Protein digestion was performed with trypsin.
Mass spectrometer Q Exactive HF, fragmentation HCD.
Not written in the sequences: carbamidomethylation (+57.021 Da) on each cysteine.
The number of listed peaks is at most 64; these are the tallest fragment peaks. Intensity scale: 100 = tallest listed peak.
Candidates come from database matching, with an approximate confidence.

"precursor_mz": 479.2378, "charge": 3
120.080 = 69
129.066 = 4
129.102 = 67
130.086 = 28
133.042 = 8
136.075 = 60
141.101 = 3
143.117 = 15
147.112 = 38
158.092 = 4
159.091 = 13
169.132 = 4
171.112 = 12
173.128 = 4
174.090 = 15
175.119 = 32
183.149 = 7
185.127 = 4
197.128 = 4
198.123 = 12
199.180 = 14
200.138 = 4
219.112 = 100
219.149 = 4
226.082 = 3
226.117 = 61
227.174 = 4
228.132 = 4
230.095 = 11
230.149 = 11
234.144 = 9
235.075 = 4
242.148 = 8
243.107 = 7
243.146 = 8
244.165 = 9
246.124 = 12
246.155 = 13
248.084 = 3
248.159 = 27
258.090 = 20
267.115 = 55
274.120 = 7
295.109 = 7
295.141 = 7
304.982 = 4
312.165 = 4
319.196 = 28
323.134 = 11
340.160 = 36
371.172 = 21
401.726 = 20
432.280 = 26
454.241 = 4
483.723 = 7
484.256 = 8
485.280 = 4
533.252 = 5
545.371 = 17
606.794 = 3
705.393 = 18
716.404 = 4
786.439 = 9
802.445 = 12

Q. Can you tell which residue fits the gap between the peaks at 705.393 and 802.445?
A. gap=97.052; residue=proline (P); residue mass=97.053

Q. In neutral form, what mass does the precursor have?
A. The expression (m/z − 1.00728) × 3 evaluates to 1434.692 Da.

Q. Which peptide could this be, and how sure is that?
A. YMPQNPCIIATK 0.99

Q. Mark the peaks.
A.
147.112: y1
248.159: y2
319.196: y3
432.280: y4
705.393: y6
802.445: y7
401.726: y7++
295.109: b2
129.102: y1-H2O
130.086: y1-NH3
230.149: y2-H2O
267.115: a2
340.160: internal-PQN
371.172: internal-PCI
484.256: internal-PCII
133.042: imm(C(cam))
136.075: imm(Y)

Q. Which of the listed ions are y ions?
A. y1, y2, y3, y4, y6 and y7.

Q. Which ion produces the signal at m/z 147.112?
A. The peak at m/z 147.112 is y1: the last residue (K), charge 1+.

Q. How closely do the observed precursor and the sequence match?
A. Theory gives m/z 479.2406; the error is then -5.8 ppm.

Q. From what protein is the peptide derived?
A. Histone-binding protein RBBP4 (Rbbp4, Q60972), residues 132 to 143.